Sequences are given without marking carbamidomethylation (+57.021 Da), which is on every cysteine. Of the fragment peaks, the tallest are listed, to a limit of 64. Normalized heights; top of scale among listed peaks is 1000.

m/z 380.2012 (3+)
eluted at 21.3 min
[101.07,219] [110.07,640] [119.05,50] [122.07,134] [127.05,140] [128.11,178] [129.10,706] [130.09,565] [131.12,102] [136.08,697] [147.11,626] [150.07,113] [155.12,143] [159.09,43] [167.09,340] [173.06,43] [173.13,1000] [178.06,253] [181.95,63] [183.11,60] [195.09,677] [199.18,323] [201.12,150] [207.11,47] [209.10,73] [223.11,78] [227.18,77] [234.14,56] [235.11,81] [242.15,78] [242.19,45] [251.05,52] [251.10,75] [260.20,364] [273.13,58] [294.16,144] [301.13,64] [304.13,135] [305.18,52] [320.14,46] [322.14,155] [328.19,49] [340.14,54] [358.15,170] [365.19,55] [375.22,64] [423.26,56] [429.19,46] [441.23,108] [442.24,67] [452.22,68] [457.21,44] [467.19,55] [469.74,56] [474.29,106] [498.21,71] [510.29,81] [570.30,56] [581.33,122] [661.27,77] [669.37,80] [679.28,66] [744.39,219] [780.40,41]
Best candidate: TVGHYASYIK (0.99)
Modifications: none | Elemental formula: C53H79N13O15 | Theoretical neutral mass: 1137.5819 Da | Share of listed intensity explained: 70% | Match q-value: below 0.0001 | Organism: Mus musculus | Precursor neutral mass: 1137.582 Da
Matched peaks: 147.11 = y1 +K, 260.20 = y2 +I, 423.26 = y3 +Y, 510.29 = y4 +S, 581.33 = y5 +A, 744.39 = y6 +Y, 441.23 = y7++ +H, 469.74 = y8++ +G, 201.12 = b2 +TV, 129.10 = y1-H2O, 130.09 = y1-NH3, 242.19 = y2-H2O, 183.11 = b2-H2O, 173.13 = a2, 167.09 = internal GH-CO, 195.09 = internal GH, 207.11 = internal YA-CO, 223.11 = internal SY-CO, 235.11 = internal YA, 251.10 = internal SY, 273.13 = internal HY-CO, 294.16 = internal VGH, 301.13 = internal HY, 304.13 = internal YAS-H2O, 322.14 = internal YAS, 358.15 = internal GHY, 429.19 = internal GHYA, 110.07 = imm(H), 136.08 = imm(Y)

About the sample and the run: The sample was prepared from Mus musculus. Epithelial cells were lysed in boiling SDS buffer, digested with LysC by FASP and fractionated by SAX into pH fractions. Mucus samples were prepared by FASP with guanidinium chloride. Analysis was by nanoLC-MS/MS on a Q Exactive. Recorded for this sample: fraction: SAX fraction pH 3. Fragmented using HCD.